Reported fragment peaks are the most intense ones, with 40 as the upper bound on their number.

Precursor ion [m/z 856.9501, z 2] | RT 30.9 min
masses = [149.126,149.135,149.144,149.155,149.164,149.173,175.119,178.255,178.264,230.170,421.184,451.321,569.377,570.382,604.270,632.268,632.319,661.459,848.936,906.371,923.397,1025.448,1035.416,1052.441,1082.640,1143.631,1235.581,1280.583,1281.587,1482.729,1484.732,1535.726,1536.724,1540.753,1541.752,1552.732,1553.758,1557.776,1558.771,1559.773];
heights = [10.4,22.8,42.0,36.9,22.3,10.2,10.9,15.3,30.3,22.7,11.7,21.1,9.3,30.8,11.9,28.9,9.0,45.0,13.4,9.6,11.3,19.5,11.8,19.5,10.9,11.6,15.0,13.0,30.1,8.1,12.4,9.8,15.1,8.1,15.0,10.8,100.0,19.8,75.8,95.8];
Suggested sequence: [Acetyl]-MMNGRPGHEPLK[TMTpro] - 90%
Chemical formula: C67[13C]7H122N20[15N]2O20S2 | Calculated mass: 1711.8823 Da | Precursor mass error: +2.0 ppm | Intensity explained: 17% | Bond coverage: 4 of 11 | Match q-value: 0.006 | From protein: NADH dehydrogenase [ubiquinone] 1 subunit C2 (Ndufc2, Q9CQ54) | Residues: 1-12 | Taxon: Mus musculus | Stretches of unproven order: M1-R5, P6-H8, P10-L11
Peaks accounted for:
661.46	y3
632.27	b5
451.32	y1
1052.44	b9
604.27	a5
1035.42	b9-NH3
923.40	b8
906.37	b8-NH3

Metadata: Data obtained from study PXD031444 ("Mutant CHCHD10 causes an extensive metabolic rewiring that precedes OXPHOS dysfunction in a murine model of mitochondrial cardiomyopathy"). The sample comes from Mus musculus. Experimental condition: material: heart. The enzyme used for digestion was trypsin. Mass spectrometer: Orbitrap Fusion Lumos. Fragmentation method: HCD.